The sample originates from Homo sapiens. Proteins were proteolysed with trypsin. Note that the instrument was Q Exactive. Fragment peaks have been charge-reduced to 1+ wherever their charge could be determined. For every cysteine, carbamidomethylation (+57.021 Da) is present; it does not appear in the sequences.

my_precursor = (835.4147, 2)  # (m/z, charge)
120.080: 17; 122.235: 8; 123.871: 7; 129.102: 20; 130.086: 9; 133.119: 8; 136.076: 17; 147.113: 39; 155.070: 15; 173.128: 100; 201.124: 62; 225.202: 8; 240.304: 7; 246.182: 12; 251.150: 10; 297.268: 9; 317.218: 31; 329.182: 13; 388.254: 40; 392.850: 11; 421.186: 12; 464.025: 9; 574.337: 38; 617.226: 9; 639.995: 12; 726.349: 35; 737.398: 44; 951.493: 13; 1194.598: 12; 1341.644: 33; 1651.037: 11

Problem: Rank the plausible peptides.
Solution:
1. SLQFDQDVYWAAVK [very strong]

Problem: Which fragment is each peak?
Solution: a2 173.128, b2 201.124, y6 737.398, y4 388.254, y1 147.113, y5 574.337, y12-H2O^2 726.349, y11 1341.644, y3 317.218, y1-H2O 129.102, Y immonium 136.076, F immonium 120.080, y8 951.493, b3 329.182, y2 246.182, internal YWA 421.186, y1-NH3 130.086

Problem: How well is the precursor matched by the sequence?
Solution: Calculated m/z 835.4147 implies an error of 0.0 ppm.

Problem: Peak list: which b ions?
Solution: b2 and b3.

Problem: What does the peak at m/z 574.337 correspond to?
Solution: The signal at m/z 574.337 is annotated y5: the last 5 residues (WAAVK), charge 1+.